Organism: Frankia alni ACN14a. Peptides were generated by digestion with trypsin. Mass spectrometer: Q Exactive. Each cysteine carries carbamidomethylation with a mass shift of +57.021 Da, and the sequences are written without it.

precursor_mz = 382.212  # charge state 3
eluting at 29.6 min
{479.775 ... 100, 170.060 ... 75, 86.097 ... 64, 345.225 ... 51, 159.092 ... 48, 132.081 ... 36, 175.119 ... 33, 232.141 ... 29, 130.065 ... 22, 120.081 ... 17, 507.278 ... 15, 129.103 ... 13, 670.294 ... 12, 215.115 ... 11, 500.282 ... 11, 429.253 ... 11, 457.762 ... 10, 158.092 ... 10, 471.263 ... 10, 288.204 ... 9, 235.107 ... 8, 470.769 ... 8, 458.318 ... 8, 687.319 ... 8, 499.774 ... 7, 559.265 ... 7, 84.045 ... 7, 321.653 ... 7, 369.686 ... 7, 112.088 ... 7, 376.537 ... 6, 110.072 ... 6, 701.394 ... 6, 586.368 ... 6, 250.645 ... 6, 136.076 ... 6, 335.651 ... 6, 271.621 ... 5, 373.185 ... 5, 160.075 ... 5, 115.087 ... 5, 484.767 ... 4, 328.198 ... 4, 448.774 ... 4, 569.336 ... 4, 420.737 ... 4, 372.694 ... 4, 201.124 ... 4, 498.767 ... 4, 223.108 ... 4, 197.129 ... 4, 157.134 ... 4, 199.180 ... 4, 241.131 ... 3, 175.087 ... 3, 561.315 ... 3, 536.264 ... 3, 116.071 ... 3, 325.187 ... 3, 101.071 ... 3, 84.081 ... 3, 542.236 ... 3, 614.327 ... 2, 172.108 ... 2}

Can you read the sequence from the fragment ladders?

With m/z 382.212 and charge 3+, the precursor has a neutral mass of 1143.614 Da.

y ladder (C-terminus first), start = water + proton (19.018):
y1 175.119: +156.101 = R
y2 232.141: +57.022 = G
y3 345.225: +113.084 = L/I
y5 586.368: +241.143 = a gap (could be L/I + Q, in either order)
y6 701.394: +115.026 = D
Remaining mass between the last y ion and MH+: 443.23 = a stretch that the mass alone does not identify

Here is the b series, read from the N-terminus and starting from a proton (1.007):
b ion 559.265: +558.258 = a stretch that the mass alone does not identify
b ion 687.319: +128.054 = Q

Given the precursor mass, the b ion at 687.319 and the y ion at 345.225 break bonds that are 113.08 apart: L/I

Sequence with mass gaps: <gap 443.23>DQLLGR. Each L may be isoleucine.

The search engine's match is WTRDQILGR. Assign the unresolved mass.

WTR weighs 443.228, for the gap of 443.23.
Whole peptide: calculated 1143.615 Da, measured 1143.614.

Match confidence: 99%
Fragment ions:
  175.12 y1
  232.14 y2
  345.23 y3
  586.37 y5
  701.39 y6
  429.25 y7++
  479.78 y8++
  559.27 b4
  687.32 b5
  158.09 y1-NH3
  215.12 y2-NH3
  328.20 y3-NH3
  569.34 y5-NH3
  420.74 y7-NH3++
  470.77 y8-H2O++
  471.26 y8-NH3++
  542.24 b4-NH3
  271.62 b4-NH3++
  670.29 b5-NH3
  335.65 b5-NH3++
  376.54 p-NH3+++
  373.19 internal-TRD
  84.05 Imm-Q-NH3
  86.10 Imm-L/I
  101.07 Imm-Q
  112.09 Imm-R-NH3
  159.09 Imm-W